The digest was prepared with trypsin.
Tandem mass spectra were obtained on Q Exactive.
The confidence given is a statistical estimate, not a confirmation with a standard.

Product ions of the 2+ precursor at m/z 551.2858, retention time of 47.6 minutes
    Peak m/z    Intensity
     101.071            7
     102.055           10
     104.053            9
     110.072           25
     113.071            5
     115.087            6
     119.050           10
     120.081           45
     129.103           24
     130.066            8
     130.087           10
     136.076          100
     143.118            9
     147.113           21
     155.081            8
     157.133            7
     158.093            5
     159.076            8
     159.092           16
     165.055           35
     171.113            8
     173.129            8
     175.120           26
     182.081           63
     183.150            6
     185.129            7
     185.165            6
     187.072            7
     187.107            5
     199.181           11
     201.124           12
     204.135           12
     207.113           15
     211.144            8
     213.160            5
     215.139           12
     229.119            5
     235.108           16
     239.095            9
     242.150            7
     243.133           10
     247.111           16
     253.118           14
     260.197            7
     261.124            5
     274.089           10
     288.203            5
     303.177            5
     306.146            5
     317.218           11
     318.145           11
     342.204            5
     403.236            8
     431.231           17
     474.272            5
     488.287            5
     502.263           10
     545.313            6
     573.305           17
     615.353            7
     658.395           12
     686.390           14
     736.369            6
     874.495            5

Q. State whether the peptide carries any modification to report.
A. No, there is none to report.

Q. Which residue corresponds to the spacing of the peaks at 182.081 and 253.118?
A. The peaks are 71.037 apart, matching alanine (A) with residue mass 71.037.

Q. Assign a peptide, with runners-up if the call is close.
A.
#1 LPYGLAAYAY	confident

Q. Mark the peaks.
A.
- y1+, 182.081
- y2+, 253.118
- b2+, 211.144
- b4+, 431.231
- b6+, 615.353
- b7+, 686.390
- y2-H2O+, 235.108
- a2+, 183.150
- a4+, 403.236
- a7+, 658.395
- int GLA, 242.150
- int AAY, 306.146
- int PYG, 318.145
- int PYGLAA, 573.305
- imm. Y, 136.076